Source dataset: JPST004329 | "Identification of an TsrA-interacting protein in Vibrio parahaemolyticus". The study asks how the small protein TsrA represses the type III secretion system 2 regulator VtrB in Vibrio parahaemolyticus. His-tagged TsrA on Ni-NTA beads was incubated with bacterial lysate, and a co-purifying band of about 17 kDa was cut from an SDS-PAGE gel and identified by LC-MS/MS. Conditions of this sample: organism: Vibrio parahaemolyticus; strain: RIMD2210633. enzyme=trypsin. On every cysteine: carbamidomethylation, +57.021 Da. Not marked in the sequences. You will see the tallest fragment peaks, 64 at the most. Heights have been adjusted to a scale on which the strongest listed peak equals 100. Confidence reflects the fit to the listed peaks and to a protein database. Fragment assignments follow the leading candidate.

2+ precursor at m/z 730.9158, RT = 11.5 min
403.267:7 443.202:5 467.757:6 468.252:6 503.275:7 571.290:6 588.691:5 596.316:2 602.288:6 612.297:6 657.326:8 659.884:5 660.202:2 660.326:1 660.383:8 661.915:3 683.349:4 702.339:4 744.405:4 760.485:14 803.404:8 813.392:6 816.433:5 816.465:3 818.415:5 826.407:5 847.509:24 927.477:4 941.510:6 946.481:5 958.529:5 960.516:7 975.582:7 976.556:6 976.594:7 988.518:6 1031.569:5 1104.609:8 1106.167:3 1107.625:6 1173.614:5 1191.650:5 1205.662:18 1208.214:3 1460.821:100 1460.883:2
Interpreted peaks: 403.267 (y3+) | 760.485 (y6+) | 847.509 (y7+) | 975.582 (y8+) | 1104.609 (y9+) | 1205.662 (y10+) | 659.884 (y11++) | 958.529 (y8-NH3+) | 468.252 (b5-H2O+) | 596.316 (b6-H2O+) | 683.349 (b7-H2O+) | 927.477 (b9-H2O+) | 1460.821 (parent+) | 660.383 (y11++ M+1) | 976.594 (y8+ M+1)
Best candidate: AAITEQSIMLKQK (secure)
Mods: none
Formula: C63H113N17O20S
Calculated monoisotopic mass: 1459.8069 Da
Error: +7.0 ppm
Intensity explained: 59%
Cleavages seen: 7 of 12
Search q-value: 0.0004